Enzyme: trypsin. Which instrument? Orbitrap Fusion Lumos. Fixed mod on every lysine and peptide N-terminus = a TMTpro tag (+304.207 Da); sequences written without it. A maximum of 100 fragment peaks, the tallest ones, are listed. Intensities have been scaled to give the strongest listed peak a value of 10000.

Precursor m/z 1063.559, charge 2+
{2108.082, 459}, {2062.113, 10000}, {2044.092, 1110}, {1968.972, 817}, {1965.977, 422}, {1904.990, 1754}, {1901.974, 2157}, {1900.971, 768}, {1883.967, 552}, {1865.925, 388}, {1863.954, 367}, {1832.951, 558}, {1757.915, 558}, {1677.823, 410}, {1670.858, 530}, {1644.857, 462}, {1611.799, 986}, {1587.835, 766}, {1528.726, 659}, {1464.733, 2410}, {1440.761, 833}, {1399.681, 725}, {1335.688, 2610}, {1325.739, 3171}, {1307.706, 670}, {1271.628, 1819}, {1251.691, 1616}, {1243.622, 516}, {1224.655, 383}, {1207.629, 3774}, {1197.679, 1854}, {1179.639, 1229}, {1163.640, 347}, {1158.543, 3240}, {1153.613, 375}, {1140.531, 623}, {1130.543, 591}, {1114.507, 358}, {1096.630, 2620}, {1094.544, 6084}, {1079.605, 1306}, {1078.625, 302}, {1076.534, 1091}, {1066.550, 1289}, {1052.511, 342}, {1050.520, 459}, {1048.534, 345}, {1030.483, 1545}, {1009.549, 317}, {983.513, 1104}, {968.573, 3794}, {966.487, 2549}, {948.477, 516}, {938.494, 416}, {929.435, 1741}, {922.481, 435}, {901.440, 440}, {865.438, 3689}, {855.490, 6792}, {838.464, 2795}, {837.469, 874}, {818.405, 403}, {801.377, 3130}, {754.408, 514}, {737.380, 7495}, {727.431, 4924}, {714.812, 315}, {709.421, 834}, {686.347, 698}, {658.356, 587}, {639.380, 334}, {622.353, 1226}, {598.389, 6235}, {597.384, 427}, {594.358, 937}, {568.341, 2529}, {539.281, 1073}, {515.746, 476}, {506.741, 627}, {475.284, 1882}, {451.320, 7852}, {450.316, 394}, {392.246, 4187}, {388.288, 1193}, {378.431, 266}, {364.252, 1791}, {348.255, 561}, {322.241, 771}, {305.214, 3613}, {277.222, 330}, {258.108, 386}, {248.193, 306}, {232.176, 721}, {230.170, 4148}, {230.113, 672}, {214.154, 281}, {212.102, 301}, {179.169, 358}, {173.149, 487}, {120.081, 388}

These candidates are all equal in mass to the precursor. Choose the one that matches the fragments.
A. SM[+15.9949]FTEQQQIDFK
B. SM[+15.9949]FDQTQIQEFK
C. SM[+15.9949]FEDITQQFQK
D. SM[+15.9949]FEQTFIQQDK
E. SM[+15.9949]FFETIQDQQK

Answer: B, SM[+15.9949]FDQTQIQEFK.

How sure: 0.99
Interpreted peaks:
  451.320 y1
  737.380 b4-CH4SO
  855.490 y4
  598.389 y2
  1094.544 b7-CH4SO
  727.431 y3
  392.246 b1
  968.573 y5
  1207.629 b8-CH4SO
  865.438 b5-CH4SO
  305.214 intact tag
  1158.543 b7
  1325.739 y8
  801.377 b4
  838.464 y4-NH3
  1096.630 y6
  1335.688 b9-CH4SO
  966.487 b6-CH4SO
  1464.733 b10-CH4SO
  475.284 b2-CH4SO
  1197.679 y7
  1271.628 b8
  364.252 a1
  929.435 b5
  1030.483 b6
  1079.605 y6-NH3
  622.353 b3-CH4SO
  539.281 b2
  1611.799 b11-CH4SO
  709.421 y3-H2O
  1440.761 y9
  1587.835 y10
  1399.681 b9
  686.347 b3
  230.113 internal QT
  1528.726 b10
  1140.531 b7-H2O
  1130.543 a7
  658.356 a3
  901.440 a5
  120.081 F immonium
  258.108 internal QE
  1078.625 y6-H2O
  212.102 internal QT-H2O